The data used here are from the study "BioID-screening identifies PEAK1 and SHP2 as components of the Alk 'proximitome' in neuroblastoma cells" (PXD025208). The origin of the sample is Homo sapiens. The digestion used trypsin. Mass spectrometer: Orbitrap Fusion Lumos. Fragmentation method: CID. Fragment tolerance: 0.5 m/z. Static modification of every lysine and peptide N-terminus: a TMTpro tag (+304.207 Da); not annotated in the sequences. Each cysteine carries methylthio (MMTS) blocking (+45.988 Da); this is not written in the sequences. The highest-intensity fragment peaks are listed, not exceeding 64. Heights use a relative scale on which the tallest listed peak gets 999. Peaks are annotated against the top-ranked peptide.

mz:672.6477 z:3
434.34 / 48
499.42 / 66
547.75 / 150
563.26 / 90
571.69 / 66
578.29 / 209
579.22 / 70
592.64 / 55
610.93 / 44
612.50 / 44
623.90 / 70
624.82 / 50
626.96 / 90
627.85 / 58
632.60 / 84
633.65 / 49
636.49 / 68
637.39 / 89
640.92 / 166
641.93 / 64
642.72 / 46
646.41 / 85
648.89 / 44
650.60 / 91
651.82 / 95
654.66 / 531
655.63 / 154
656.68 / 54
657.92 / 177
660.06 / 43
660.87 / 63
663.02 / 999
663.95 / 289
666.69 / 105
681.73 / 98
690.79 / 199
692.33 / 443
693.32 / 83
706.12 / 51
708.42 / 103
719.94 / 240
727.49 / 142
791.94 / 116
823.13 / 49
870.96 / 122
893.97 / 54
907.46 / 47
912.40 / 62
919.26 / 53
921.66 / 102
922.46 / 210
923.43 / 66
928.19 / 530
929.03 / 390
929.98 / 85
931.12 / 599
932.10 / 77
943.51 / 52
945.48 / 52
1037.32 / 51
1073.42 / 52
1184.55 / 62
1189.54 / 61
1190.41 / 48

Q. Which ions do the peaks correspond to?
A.
m/z 434.34: b1
m/z 547.75: b6^2+
m/z 563.26: b2
m/z 578.29: y5
m/z 579.22: y5 isotope
m/z 646.41: b8-18^2+
m/z 663.02: y11^2+
m/z 666.69: prec-18^3+
m/z 692.33: b3
m/z 693.32: b3 isotope
m/z 719.94: b9^2+
m/z 727.49: y12^2+
m/z 791.94: y13^2+
m/z 870.96: b12^2+
m/z 921.66: b13^2+
m/z 922.46: y8
m/z 923.43: y8 isotope
m/z 1037.32: y9

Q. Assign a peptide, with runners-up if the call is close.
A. EEEMRDTNESTNTR (prob. 0.99)

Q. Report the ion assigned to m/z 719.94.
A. Ion: b9^2+. m/z: 719.94. Corresponds to the first 9 residues (EEEMRDTNE), charge 2+.

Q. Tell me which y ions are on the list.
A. y5, y8, y9, y11, y12 and y13.

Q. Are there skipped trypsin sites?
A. Cleavage was missed after R5, for a total of 1.

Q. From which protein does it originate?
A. Transmembrane emp24 domain-containing protein 10 (TMED10, P49755), residues 172 to 185.